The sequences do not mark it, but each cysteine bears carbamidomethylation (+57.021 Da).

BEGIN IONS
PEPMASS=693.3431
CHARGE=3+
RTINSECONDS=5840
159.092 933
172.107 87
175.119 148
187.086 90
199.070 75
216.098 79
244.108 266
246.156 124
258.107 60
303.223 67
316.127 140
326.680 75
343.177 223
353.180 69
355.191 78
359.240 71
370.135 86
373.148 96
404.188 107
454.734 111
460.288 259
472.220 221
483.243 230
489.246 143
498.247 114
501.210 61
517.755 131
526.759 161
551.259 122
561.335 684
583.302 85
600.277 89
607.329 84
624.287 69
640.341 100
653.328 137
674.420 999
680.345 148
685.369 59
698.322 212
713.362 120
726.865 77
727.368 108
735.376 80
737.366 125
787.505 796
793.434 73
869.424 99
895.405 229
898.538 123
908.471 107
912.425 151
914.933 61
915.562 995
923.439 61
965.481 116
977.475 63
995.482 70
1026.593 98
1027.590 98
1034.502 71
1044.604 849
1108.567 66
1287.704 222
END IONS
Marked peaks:
* 175.119 = y1
* 680.345 = y11^2
* 995.482 = b9
* 498.247 = b9^2
* 526.759 = b10^2
* 583.302 = b11^2
* 908.471 = y15-NH3^2
* 977.475 = b9-H2O
* 489.246 = b9-H2O^2
* 1034.502 = b10-H2O
* 517.755 = b10-H2O^2
Suggested sequence: GTSHQAHLYGLEPFTTYR
Probability: 0.90
Modifications: none; Elemental formula: C94H136N26O28; Theoretical neutral mass: 2077.0017 Da; Source protein: Usherin (USH2A, O75445)

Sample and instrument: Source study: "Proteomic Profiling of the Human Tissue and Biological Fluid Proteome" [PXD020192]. The biological material was derived from Homo sapiens. Conditions of this sample: material: frontal cortex; clinical group: normal. The digestion used trypsin. These are HCD spectra acquired on Q Exactive HF.